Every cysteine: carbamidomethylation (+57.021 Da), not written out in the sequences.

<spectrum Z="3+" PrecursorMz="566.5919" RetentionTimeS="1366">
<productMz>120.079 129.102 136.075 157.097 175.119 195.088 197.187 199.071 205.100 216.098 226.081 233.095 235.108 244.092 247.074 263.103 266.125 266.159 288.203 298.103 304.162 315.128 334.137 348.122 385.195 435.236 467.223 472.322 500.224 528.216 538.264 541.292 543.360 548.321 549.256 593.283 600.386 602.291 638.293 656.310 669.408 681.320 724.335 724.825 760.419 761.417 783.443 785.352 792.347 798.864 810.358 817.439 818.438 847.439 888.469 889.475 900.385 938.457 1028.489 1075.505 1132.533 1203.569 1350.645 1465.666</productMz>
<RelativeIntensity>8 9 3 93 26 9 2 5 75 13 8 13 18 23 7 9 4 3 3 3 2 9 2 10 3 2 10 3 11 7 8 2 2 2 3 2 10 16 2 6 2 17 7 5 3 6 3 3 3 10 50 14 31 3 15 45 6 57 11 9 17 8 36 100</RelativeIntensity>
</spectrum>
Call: TMDFAGHKEDVYER
Estimated probability: 99%
Molecular formula: C73H108N20O25S; Calculated mass: 1696.7515 Da; Precursor error: +1.4 ppm; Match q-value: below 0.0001; Protein: Ketol-acid reductoisomerase, mitochondrial (SMACR_03111, A0A8S8ZUD5); Organism: Sordaria macrospora; Residues the ladder does not order: D10-V11
Labelled peaks:
1465.666  y12
205.100  a2
938.457  y7
810.358  y6
1350.645  y11
175.119  y1
235.108  internal-DF-CO
1132.533  y9
681.320  y5
602.291  y10 2+
233.095  b2
500.224  b9-H2O 2+
798.864  y13 2+
348.122  b3
467.223  y3
263.103  internal-DF
1075.505  y8
195.088  internal-GH
538.264  y8 2+
1203.569  y10
120.079  imm(F)
724.335  y12-H2O 2+
247.074  internal-MD
724.825  y12-NH3 2+
266.125  internal-AGH
136.075  imm(Y)
792.347  y6-H2O
266.159  internal-HK
334.137  internal-DFA
593.283  y10-H2O 2+
304.162  y2

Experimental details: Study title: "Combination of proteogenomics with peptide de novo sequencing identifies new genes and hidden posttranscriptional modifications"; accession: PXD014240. This sample is of Sordaria macrospora origin. The protease here was trypsin.